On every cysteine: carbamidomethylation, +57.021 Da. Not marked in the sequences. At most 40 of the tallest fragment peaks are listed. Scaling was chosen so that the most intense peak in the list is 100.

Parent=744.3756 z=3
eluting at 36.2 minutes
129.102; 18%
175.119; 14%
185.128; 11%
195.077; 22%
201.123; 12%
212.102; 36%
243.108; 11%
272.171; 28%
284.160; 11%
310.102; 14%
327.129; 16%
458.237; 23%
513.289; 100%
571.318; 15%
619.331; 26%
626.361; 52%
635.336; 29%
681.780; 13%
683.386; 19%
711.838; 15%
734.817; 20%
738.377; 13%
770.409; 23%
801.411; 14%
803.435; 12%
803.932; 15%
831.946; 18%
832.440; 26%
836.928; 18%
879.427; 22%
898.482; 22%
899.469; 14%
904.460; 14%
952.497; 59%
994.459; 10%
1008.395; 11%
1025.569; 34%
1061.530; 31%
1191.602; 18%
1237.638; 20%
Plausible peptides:
1. NPDPGSGPGTLPDPSSKPLPGSR selected as M+1 [0.90]
Mods: none
Chemical formula: C95H152N28O34
Calculated mass: 2229.1026 Da
Bonds covered: 8 of 22
Source protein: Zinc finger protein 358 (ZNF358, Q9NW07)
Position in protein: 461-483
Order taken from the database: N1-P2, P4-S6, P8-L11, P12-D13, P14-K17, P18-S22
Peak assignments: [(175.119, "y1"), (626.361, "y6"), (1025.569, "y10"), (513.289, "y10++"), (619.331, "y12++"), (803.435, "y16++"), (831.946, "y17++"), (952.497, "y20++"), (635.336, "y20+++"), (212.102, "b2"), (327.129, "b3"), (195.077, "b2-NH3"), (310.102, "b3-NH3"), (803.932, "y16++ isotope")]

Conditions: The sample was prepared from Homo sapiens. Proteolytic enzyme: trypsin. These are HCD spectra.